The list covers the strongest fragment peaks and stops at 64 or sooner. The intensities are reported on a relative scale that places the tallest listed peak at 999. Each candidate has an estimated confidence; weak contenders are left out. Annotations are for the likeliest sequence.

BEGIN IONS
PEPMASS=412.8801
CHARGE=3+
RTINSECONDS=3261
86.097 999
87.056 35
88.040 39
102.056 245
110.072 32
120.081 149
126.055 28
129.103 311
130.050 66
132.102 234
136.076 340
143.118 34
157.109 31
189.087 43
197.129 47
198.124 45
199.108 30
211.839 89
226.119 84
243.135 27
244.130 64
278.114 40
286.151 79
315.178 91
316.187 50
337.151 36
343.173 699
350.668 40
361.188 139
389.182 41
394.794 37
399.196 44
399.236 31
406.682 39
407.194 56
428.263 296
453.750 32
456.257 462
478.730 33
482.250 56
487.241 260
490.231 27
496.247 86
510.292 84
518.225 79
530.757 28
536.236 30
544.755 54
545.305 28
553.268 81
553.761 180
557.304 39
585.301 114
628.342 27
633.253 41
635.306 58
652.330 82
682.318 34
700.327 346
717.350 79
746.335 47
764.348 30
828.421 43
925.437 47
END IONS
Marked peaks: 132.102 [y1] | 652.330 [y5] | 286.151 [b2] | 343.173 [b3] | 456.257 [b4] | 585.301 [b5] | 700.327 [b6] | 350.668 [b6^2] | 828.421 [b7] | 496.247 [b8^2] | 553.268 [b9^2] | 635.306 [y5-NH3] | 764.348 [y6-NH3] | 682.318 [b6-H2O] | 487.241 [b8-H2O^2] | 544.755 [b9-NH3^2] | 315.178 [a3] | 428.263 [a4] | 557.304 [a5] | 243.135 [int LE] | 244.130 [int DK] | 278.114 [int YN] | 407.194 [int DKY] | 536.236 [int EDKY] | 86.097 [imm. L/I] | 87.056 [imm. N] | 88.040 [imm. D] | 102.056 [imm. E] | 136.076 [imm. Y]
Match: REGLEDKYNL (very high, 99%)
Formula: C53H85N15O19
Monoisotopic mass: 1235.6146 Da
Precursor error: +3.1 ppm
Protein match: PIH1 domain-containing protein 1 (PIH1D1, Q9NWS0)
Protein positions: 147-156
Species: Homo sapiens

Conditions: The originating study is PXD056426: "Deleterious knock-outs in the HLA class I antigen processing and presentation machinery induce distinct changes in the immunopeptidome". The sample material stems from Homo sapiens. Experimental condition: strain: HAP1; material: cultured cells; extract: HLA class I immunopeptides (W6/32 immunoprecipitation). Which protease was used? None; the peptides were measured undigested. Spectra were acquired by HCD fragmentation; the instrument was Q Exactive HF.